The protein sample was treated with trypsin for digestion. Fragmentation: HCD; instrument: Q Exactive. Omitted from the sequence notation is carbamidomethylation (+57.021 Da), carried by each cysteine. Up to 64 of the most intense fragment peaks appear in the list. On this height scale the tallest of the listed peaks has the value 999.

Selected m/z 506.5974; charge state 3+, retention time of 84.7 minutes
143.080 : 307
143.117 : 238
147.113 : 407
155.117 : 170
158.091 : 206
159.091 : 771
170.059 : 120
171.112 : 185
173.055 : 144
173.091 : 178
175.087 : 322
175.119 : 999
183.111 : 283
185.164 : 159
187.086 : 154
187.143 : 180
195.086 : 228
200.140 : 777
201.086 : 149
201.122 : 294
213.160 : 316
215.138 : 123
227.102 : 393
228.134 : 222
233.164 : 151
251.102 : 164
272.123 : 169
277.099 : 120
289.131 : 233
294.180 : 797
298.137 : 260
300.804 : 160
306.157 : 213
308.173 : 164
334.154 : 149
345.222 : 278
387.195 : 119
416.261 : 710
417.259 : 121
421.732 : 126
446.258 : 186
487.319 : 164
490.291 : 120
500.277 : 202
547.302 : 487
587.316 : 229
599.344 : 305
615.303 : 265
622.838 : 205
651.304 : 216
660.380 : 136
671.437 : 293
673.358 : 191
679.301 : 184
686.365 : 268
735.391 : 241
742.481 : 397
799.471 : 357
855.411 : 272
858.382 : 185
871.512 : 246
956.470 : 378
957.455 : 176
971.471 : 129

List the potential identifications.
GDTAVREELMAAVR
Match probability: 99%

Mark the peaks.
y1-NH3 (158.091) | b2 (173.055) | y1 (175.119) | y3 (345.222) | y4 (416.261) | y5 (547.302) | y10++ (587.316) | y11++ (622.838) | y6 (660.380) | y12++ (673.358) | b8 (858.382) | b9 (971.471)
Likely co-fragmented peptide: AAEAAINILK (2+), giving b2 (143.080) | y1 (147.113) | b3 (272.123) | y4 (487.319) | y6 (671.437) | y7 (742.481) | y8 (871.512)